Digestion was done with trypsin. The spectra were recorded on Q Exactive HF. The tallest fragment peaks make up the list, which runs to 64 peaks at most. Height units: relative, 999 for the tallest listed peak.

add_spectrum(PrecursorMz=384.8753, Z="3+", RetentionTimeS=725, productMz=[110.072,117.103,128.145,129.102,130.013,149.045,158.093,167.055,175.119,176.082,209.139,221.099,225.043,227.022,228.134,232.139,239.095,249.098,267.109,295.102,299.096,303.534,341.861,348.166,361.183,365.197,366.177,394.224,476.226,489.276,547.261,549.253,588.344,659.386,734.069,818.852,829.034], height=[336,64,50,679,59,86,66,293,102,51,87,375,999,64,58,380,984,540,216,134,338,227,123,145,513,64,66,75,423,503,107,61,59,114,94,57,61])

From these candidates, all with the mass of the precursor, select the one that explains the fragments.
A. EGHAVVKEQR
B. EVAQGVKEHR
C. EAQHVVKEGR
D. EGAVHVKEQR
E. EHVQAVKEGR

E, i.e. EHVQAVKEGR.

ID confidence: confident
Peak identities:
110.072 H immonium
158.093 y1-NH3
175.119 y1
228.134 int. VQ
232.139 y2
249.098 b2-H2O
267.109 b2
341.861 y9+++
348.166 b3-H2O
361.183 y3
366.177 b3
394.224 y7++
476.226 b4-H2O
489.276 y4
547.261 b5-H2O
588.344 y5
659.386 y6